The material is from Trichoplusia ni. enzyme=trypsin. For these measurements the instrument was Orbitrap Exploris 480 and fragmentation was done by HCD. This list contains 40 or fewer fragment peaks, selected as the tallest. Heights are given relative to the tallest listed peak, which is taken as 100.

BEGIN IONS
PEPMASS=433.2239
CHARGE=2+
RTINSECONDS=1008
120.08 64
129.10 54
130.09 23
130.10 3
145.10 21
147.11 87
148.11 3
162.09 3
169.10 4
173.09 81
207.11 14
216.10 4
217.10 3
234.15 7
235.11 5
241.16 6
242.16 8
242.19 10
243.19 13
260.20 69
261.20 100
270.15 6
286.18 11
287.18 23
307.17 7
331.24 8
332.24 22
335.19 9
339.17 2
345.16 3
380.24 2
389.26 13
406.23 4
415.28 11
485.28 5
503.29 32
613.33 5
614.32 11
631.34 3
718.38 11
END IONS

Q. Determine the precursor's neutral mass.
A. It is 864.433 Da, since (m/z − 1.00728) × 2 gives that value.

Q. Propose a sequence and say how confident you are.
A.
* FSQPATSK (prob. 0.99)

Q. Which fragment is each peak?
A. 120.08: F immonium, 129.10: y1-H2O, 130.09: y1-NH3, 147.11: y1, 207.11: a2, 217.10: b2-H2O, 234.15: y2, 235.11: b2, 270.15: int PAT, 307.17: y6-H2O²⁺, 335.19: y3, 345.16: b3-H2O, 406.23: y4, 485.28: y5-H2O, 503.29: y5, 613.33: y6-H2O, 614.32: y6-NH3, 631.34: y6, 718.38: y7

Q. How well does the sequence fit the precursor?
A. That is an error of -1.0 ppm, since the calculated m/z is 433.2243.

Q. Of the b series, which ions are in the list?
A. b2.

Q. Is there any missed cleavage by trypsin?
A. None present.

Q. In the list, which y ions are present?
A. y1, y2, y3, y4, y5, y6 and y7.